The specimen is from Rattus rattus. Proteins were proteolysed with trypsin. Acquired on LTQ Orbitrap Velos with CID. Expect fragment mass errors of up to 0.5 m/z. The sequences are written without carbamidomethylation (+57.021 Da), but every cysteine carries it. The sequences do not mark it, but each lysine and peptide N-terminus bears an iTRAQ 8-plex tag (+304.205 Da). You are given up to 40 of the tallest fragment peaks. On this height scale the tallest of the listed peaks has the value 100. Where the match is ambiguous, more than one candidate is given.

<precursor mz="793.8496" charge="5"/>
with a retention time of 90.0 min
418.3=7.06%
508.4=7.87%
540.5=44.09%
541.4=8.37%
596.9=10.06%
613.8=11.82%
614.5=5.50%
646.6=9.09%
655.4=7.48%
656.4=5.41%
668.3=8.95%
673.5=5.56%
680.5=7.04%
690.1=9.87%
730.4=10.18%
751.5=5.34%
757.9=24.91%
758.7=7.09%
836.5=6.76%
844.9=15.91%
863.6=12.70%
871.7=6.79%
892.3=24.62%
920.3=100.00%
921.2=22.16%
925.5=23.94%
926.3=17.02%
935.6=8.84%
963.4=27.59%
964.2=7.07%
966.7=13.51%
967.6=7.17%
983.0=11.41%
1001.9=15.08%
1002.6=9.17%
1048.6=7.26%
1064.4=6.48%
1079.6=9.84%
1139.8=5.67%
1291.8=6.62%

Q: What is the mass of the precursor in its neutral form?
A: Computed: 3964.212 Da. Method: (m/z − 1.00728) × 5.

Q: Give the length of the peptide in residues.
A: Peptide length = 27 residues.

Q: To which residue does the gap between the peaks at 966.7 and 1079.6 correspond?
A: Here the gap is 112.9, a match for leucine or isoleucine (L/I) with its residue mass of 113.1.

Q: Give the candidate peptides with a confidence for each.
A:
  IM(ox)DATNILVSPLVYLYPDIPKEEAFGK 99%

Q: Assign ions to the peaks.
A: 920.3 is y11²⁺; 540.5 is b7²⁺; 757.9 is y8²⁺; 892.3 is y18³⁺; 925.5 is y19³⁺; 844.9 is b13²⁺; 1001.9 is y12²⁺; 966.7 is b6; 863.6 is y17³⁺; 983.0 is b15²⁺; 596.9 is b8²⁺; 690.1 is b10²⁺; 1079.6 is b7; 646.6 is b9²⁺; 508.4 is y2; 655.4 is y3; 418.3 is b1; 680.5 is b3; 871.7 is y10²⁺; 1291.8 is b9; 1064.4 is b16²⁺; 1139.8 is y14²⁺; 751.5 is b4